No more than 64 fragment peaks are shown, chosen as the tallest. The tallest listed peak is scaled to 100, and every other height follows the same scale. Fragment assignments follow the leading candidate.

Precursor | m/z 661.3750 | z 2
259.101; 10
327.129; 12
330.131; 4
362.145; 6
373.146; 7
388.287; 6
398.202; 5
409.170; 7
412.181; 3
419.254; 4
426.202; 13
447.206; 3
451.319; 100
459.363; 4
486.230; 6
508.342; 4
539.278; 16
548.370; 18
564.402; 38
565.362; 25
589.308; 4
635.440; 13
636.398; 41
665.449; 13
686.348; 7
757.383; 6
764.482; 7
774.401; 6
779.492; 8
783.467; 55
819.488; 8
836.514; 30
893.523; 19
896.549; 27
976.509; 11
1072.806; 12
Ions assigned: y1 +K(tmtpro) (451.319), y2 +N (565.362), y3 +A (636.398), y4 +F (783.467), y5 +L (896.549), b3 +NDP (327.129), b4 +V (426.202), b5 +L (539.278), b6 +F (686.348), b7 +A (757.383), b4-NH3 (409.170), a4 (398.202)
Assignment: NDPVLFANK(tmtpro), very strong
Formula: C54[13C]7H97N13[15N]2O17
Theoretical neutral mass: 1320.7362 Da
Explained intensity: 56%
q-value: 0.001
Source protein: Lysophosphatidylcholine acyltransferase 2 (LPCAT2, Q7L5N7)
Location: 297-305
Organism: Homo sapiens
Neutral mass: 1320.735 Da
Residues the ladder does not order: N1-P3

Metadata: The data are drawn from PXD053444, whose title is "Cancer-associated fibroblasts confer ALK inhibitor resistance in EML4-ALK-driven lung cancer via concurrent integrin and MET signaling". Derived from Homo sapiens. Sample details: run type: fraction series; extract: whole proteome (no phospho-enrichment); tmt channels: vehicle (DMSO) or ALK inhibitor (AL1), monoculture or coculture with fibroblasts, 4 replicates each; fraction: 10. The digest was prepared with trypsin. Mass spectrometer: Q Exactive.